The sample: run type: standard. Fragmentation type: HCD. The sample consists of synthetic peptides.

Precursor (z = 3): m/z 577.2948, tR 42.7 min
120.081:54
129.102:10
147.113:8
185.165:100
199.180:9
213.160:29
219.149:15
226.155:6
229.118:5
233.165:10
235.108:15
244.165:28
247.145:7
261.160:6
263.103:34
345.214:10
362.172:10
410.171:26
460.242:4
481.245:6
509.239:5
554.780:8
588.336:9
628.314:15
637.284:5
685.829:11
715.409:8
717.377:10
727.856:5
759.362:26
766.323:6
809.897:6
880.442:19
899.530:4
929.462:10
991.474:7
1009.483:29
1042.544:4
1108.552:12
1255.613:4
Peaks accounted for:
120.08 → immonium F
129.10 → y1-H2O
147.11 → y1
185.17 → a2
213.16 → b2
219.15 → int VF-CO
226.16 → y2-H2O
229.12 → int VE
235.11 → int FD-CO
244.17 → y2
247.15 → int VF
263.10 → int FD
345.21 → y3
362.17 → int VFD
410.17 → int FDF
460.24 → y4
509.24 → int VFDF
554.78 → y9++
588.34 → y5
628.31 → y10++
685.83 → y11++
717.38 → y6
759.36 → y12++
880.44 → y7
991.47 → y8-H2O
1009.48 → y8
1108.55 → y9
1255.61 → y10
Candidates:
- LVFDFVEYEKDTPK (confidence 99%)
Modified residues: none; Mass error: +0.9 ppm; Backbone bonds with an ion: 12 of 13; Measured neutral mass: 1728.863 Da